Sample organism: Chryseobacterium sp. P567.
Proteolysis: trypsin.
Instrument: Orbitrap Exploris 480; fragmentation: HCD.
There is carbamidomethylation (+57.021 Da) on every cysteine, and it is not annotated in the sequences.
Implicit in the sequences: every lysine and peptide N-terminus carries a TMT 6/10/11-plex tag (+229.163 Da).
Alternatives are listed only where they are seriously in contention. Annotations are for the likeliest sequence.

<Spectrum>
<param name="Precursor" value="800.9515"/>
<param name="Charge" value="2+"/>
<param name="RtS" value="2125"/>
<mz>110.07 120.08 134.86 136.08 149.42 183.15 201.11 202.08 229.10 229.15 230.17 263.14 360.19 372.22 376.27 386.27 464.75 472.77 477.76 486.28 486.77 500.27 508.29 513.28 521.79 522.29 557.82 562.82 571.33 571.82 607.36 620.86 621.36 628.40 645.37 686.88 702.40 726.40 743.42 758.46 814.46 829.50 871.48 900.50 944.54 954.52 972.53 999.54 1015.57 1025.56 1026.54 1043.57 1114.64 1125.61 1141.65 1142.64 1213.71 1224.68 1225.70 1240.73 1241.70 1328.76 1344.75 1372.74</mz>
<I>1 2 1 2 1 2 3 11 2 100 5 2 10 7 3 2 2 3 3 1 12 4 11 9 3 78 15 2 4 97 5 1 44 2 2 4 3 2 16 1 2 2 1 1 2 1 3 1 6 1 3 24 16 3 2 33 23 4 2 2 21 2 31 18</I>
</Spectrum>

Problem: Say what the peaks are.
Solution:
int(MP-CO) 201.11
int(MP) 229.10
y2 229.15
intact tag 230.17
y3 360.19
b1 386.27
b7-H2O²⁺ 477.76
b7²⁺ 486.77
b8-H2O²⁺ 513.28
b8²⁺ 522.29
b9-H2O²⁺ 562.82
b9²⁺ 571.82
b10²⁺ 621.36
b3 628.40
b11²⁺ 686.88
b4-NH3 726.40
b4 743.42
b5 814.46
b6 871.48
a7 944.54
b7-H2O 954.52
b7 972.53
a8 1015.57
b8-H2O 1025.56
b8-NH3 1026.54
b8 1043.57
a9 1114.64
b9-NH3 1125.61
b9 1142.64
a10 1213.71
b10-NH3 1224.68
b10 1241.70
a11 1344.75
b11 1372.74

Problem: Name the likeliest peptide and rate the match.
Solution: RLEDAGTAVVMPL
Assignment confidence: 99%
Alternatives: none close

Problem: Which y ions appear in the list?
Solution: y2 and y3.

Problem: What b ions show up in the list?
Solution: b1, b3, b4, b5, b6, b7, b8, b9, b10 and b11.